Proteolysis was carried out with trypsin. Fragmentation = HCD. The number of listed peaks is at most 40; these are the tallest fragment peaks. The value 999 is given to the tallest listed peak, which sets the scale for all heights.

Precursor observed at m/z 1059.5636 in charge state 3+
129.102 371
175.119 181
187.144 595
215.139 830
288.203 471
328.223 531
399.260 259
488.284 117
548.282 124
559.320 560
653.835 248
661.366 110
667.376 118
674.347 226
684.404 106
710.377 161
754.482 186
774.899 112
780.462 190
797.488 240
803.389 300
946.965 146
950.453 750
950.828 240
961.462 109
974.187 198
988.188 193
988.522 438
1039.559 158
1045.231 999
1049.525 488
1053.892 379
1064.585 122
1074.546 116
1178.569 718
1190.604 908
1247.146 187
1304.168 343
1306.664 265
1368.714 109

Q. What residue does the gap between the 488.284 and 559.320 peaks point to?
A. The residue mass of alanine (A) is 71.037, which matches the gap of 71.036.

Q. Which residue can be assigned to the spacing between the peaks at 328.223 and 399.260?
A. Observed 71.037, residue mass 71.037, matched to alanine (A).

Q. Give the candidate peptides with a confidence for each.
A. TLLAK(+43.01)NLPYKVTQDELKEVFEDAAEIR
Certainty: good, 95%
Other contenders: n/a

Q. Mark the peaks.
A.
175.12 y1
187.14 a2
215.14 b2
288.20 y2
328.22 b3
399.26 b4
488.28 y4
559.32 y5
653.84 y11++
667.38 b6-NH3
674.35 y6
684.40 b6
710.38 y12++
774.90 y13++
780.46 b7-NH3
797.49 b7
803.39 y7
946.97 y16++
950.45 y8
988.19 y25+++
988.52 y25+++ M+1
1049.53 y9
1053.89 parent-NH3+++
1064.59 b18++
1178.57 y10
1190.60 y20++
1247.15 y21++
1304.17 y22++
1306.66 y11